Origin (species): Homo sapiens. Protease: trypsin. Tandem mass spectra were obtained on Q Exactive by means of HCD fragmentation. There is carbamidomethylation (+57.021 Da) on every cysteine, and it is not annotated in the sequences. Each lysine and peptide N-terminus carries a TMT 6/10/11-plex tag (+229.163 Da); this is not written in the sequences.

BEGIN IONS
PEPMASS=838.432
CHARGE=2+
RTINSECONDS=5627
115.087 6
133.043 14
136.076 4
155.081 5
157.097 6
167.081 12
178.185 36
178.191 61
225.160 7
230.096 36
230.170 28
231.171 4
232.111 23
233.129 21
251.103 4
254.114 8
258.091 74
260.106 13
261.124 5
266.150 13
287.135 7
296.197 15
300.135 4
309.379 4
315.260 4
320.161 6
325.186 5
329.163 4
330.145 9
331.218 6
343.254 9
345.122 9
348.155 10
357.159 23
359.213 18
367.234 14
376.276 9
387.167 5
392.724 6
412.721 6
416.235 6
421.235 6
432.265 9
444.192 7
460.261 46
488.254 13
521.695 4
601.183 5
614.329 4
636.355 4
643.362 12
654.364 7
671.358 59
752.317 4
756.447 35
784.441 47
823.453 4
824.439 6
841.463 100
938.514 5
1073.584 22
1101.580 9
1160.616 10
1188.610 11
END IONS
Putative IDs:
  ETPNLGPYSPCVL, probability 0.99
Formula: C72[13C]4H119N16[15N]O23S; Monoisotopic mass: 1674.8490 Da; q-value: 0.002; Species: Homo sapiens; Peptide ends: one end was not made by the enzyme; Order not fixed by the main ion series: P3-N4, P10-C11, V12-L13
Peak assignments: immonium C(cam) (133.043) | immonium Y (136.076) | tag ion (230.170) | y2 (231.171) | int(PNL) (325.186) | int(PYS-H2O) (330.145) | a1 (331.218) | int(SPC) (345.122) | int(PYS) (348.155) | int(PCV) (357.159) | b1 (359.213) | a2 (432.265) | int(SPCV) (444.192) | b2 (460.261) | y4 (488.254) | a4 (643.362) | b4 (671.358) | a5 (756.447) | b5 (784.441) | b6-H2O (823.453) | b6-NH3 (824.439) | b6 (841.463) | b7 (938.514) | a8 (1073.584) | b8 (1101.580) | a9 (1160.616) | b9 (1188.610)